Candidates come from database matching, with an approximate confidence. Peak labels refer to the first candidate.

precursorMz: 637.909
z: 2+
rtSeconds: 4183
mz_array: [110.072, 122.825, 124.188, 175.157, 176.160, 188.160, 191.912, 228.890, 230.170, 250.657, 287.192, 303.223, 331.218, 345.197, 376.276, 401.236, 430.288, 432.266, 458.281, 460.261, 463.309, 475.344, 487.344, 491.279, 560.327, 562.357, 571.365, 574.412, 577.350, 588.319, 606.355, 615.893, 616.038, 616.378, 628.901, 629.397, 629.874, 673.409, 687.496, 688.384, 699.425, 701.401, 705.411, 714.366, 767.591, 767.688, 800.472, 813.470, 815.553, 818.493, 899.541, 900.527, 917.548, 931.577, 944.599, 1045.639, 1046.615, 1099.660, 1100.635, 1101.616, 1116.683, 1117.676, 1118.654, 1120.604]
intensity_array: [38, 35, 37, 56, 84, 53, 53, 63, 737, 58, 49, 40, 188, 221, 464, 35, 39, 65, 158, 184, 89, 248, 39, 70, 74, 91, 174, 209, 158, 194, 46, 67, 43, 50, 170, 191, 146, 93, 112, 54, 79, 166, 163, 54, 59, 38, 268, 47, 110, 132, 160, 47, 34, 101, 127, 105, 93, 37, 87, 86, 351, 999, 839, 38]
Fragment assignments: tag ion at 230.170, a(1) at 303.223, b(1) at 331.218, y(1) at 376.276, a(2) at 432.266, b(2) at 460.261, y(2) at 475.344, a(3) at 560.327, y(3) at 574.412, b(3) at 588.319, parent-H2O++ at 628.901, parent-NH3++ at 629.397, a(4) at 673.409, y(4) at 687.496, b(4) at 701.401, b(5) at 800.472, y(5) at 815.553, b(6) at 899.541, y(6) at 944.599
Suggested sequence: [TMT6plex]-TEQIVVK[TMT6plex], probability 99%
Monoisotopic mass: 1273.8011 Da; Bonds covered: 6 of 6; Observed mass: 1273.803 Da

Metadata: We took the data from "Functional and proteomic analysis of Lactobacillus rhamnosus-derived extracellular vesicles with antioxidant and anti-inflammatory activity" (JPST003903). The biological source of the sample is Lacticaseibacillus rhamnosus. Experimental condition: strain: BS-Pro-8 (KCTC 15876BP); material: bacterial vesicles (extracellular vesicles and cell-derived vesicles, pooled); method: TMT 6-plex, nano-LC C18, Orbitrap Exploris 480; tmt channels: extracellular vesicles and cell-derived vesicles. The protein sample was treated with trypsin for digestion. How were the ions fragmented? By HCD.